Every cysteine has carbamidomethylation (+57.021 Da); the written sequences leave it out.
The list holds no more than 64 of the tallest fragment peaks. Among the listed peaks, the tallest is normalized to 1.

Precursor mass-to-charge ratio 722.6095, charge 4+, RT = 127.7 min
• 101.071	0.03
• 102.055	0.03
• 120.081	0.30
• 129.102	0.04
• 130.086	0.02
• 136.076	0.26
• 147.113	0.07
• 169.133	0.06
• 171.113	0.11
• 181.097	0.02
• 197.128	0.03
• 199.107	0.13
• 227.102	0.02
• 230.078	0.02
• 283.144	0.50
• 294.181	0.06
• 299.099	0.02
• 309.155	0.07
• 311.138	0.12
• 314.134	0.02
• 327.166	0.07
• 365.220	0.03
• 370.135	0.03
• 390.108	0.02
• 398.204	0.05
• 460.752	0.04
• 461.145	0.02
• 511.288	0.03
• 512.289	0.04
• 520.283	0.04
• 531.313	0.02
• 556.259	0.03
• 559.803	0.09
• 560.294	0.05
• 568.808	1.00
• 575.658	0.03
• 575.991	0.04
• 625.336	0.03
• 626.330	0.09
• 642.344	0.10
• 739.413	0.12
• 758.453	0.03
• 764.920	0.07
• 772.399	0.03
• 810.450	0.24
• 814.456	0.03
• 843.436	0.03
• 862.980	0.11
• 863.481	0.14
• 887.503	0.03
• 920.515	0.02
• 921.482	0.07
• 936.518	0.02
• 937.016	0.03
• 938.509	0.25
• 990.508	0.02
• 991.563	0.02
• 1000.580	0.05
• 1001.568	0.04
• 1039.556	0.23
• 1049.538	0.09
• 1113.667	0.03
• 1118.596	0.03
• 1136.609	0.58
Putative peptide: DNCAPESIEFPVSEAQILEARPLSSK
Probability: 90%
Formula: C124H199N33O44S
Calculated mass: 2886.4069 Da
Mass error: +0.7 ppm
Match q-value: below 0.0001
Protein: Integrin beta-3 (Itgb3, O54890)
Residues: 72-97
Measured neutral mass: 2886.409 Da
Peaks accounted for: 147.113 -> y1 +K; 531.313 -> y5; 758.453 -> y7 +AR; 887.503 -> y8 +E; 1000.580 -> y9 +L; 1113.667 -> y10 +I; 764.920 -> y14^2; 814.456 -> y15^2 +V; 862.980 -> y16^2 +P; 575.658 -> y16^3; 936.518 -> y17^2 +F; 625.336 -> y23^4; 230.078 -> b2 +DN; 390.108 -> b3 +C; 461.145 -> b4 +A; 129.102 -> y1-H2O; 130.086 -> y1-NH3; 101.071 -> immonium Q; 102.055 -> immonium E; 120.081 -> immonium F; 575.991 -> y16^3 M+1; 863.481 -> y16^2 M+1; 937.016 -> y17^2 M+1

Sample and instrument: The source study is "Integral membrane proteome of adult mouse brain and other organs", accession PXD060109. The sample derives from Mus musculus. The sample: genotype: wild type; material: spleen; extract: integral membrane fraction (carbonate-extracted); time: adult. The protease here was trypsin.